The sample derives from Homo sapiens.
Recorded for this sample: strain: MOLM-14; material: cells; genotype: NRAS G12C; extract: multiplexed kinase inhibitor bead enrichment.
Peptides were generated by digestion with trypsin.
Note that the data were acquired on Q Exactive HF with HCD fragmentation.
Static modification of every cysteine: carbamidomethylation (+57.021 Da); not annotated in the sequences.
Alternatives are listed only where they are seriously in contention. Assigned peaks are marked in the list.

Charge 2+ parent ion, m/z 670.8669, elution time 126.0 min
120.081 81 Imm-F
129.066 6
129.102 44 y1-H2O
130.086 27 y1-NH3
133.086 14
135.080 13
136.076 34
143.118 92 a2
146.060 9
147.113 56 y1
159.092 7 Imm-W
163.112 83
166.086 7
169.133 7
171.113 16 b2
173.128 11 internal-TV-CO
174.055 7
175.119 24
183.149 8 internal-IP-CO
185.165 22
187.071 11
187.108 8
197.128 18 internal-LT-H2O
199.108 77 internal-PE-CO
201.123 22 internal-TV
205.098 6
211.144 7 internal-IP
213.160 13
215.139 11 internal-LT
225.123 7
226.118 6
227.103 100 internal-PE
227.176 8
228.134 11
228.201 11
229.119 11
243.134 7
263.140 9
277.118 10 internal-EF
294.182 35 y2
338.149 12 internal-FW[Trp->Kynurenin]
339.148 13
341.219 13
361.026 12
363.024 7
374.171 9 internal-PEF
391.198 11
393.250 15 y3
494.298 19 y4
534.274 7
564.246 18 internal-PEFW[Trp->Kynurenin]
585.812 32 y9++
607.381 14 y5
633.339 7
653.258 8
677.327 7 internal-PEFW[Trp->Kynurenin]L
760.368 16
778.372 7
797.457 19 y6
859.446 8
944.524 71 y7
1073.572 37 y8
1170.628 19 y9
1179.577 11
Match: GIPEFW[Trp->Kynurenin]LTVFK - good, 90%
Chemical formula: C67H97N13O16; Calculated monoisotopic mass: 1339.7176 Da; Mass error: +1.2 ppm; Intensity explained: 66%; Cleavages seen: 9 of 10; Organism: Homo sapiens; Neutral mass: 1339.719 Da